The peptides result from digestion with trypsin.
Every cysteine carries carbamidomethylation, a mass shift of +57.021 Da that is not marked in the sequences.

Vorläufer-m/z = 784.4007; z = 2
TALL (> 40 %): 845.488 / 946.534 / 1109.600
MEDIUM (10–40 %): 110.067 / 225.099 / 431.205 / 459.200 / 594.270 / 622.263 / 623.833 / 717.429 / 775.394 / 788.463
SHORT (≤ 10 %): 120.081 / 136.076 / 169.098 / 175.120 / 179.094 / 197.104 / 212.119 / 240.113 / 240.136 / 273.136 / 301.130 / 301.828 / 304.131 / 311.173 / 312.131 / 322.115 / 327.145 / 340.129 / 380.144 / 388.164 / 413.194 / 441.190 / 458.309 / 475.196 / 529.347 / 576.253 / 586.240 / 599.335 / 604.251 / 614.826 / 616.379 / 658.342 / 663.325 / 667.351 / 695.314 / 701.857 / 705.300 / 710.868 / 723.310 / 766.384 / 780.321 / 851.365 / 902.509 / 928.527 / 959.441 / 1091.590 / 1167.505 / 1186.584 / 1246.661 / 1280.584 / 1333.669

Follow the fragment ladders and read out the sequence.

Precursor at m/z 784.4007 and 2+, hence neutral mass 1566.787 Da.

y ladder as read from the C-terminus, with water plus a proton (19.018) as the base:
y1 175.120: +156.102 = R
y(n) 458.309: +283.189 = unidentified residues
y(n) 529.347: +71.038 = A
y(n) 616.379: +87.032 = S
y(n) 717.429: +101.050 = T
y(n) 788.463: +71.034 = A
y(n) 845.488: +57.025 = G
y(n) 946.534: +101.046 = T
y(n) 1109.600: +163.066 = Y
y(n) 1246.661: +137.061 = H
Spacing between the final y ion and MH+: 321.13 = unidentified residues

From the N-terminus, the b series, with one proton (1.007) as its origin:
b(n) 459.200: +458.193 = unidentified residues
b(n) 622.263: +163.063 = Y
b(n) 723.310: +101.047 = T
b(n) 780.321: +57.011 = G
b(n) 851.365: +71.044 = A
b(n) 1167.505: +316.140 = a gap, perhaps C(+57.02) + R
b(n) 1280.584: +113.079 = L/I
The last b ion falls 269.20 short of MH+ minus water, which corresponds to a gap, perhaps L/I + R

b 1167.505 plus y 458.309 differs from the neutral mass plus two protons by 57.01 = G
b 1280.584 plus y 175.120 differs from the neutral mass plus two protons by 113.10 = L/I

These steps get as far as [gap 321.13]HYTGATSAGLLR, leaving the gaps open. I and L are not distinguished.

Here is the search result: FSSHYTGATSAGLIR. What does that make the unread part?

321.13 Da is FSS, whose residues add up to 321.132.
Whole peptide: calculated 1566.779 Da, measured 1566.787.

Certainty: almost certain
Annotation:
imm. F	120.081
imm. Y	136.076
y1	175.120
int SH-CO	197.104
int SH	225.099
int HY-CO	273.136
int HY	301.130
b3-H2O	304.131
int SSH	312.131
int SHY	388.164
a4	431.205
b4-H2O	441.190
y4	458.309
b4	459.200
int SSHY	475.196
y5	529.347
a5	594.270
b5-H2O	604.251
y12-H2O(2+)	614.826
y6	616.379
b5	622.263
y12(2+)	623.833
y13-H2O(2+)	658.342
y13(2+)	667.351
a6	695.314
y14-H2O(2+)	701.857
b6-H2O	705.300
y14(2+)	710.868
y7	717.429
b6	723.310
precursor-H2O(2+)	775.394
b7	780.321
y8	788.463
y9	845.488
b8	851.365
y10-H2O	928.527
y10	946.534
y11-H2O	1091.590
y11	1109.600
b12	1167.505
y12	1246.661
b13	1280.584
y13	1333.669